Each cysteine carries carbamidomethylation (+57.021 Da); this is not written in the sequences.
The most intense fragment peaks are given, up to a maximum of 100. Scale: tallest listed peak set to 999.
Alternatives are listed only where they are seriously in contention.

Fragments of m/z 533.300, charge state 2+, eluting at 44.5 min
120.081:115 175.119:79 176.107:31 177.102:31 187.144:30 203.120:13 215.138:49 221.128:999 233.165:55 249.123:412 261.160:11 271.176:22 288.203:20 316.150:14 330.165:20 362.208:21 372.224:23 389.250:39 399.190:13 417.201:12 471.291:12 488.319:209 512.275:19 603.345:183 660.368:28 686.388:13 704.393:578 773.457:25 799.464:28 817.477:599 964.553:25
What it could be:
1. TFITDVTLR (prob. 99%)
Calculated mass: 1064.5866 Da
Species: Legionella pneumophila
Labelled peaks:
| m/z | ion |
|---|---|
| 120.081 | imm. F |
| 175.119 | y1 |
| 187.144 | int(IT-CO) |
| 215.138 | int(IT) |
| 221.128 | a2 |
| 233.165 | int(FI-CO) |
| 249.123 | b2 |
| 261.160 | int(FI) |
| 271.176 | y2-NH3 |
| 288.203 | y2 |
| 316.150 | int(TDV) |
| 330.165 | int(ITD) |
| 362.208 | b3 |
| 372.224 | y3-NH3 |
| 389.250 | y3 |
| 417.201 | int(TDVT) |
| 471.291 | y4-NH3 |
| 488.319 | y4 |
| 603.345 | y5 |
| 686.388 | y6-H2O |
| 704.393 | y6 |
| 799.464 | y7-H2O |
| 817.477 | y7 |
| 964.553 | y8 |

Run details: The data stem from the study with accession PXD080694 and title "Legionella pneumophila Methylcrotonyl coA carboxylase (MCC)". The study covers Legionella pneumophila subsp. pneumophila and Legionella pneumophila subsp. pneumophila str. Philadelphia 1. Sample details: strain: Philadelphia 1 (ATCC 33152); extract: StrepXT affinity purification, SDS-PAGE gel band. The proteins underwent trypsin digestion. The data come from Orbitrap Exploris 240.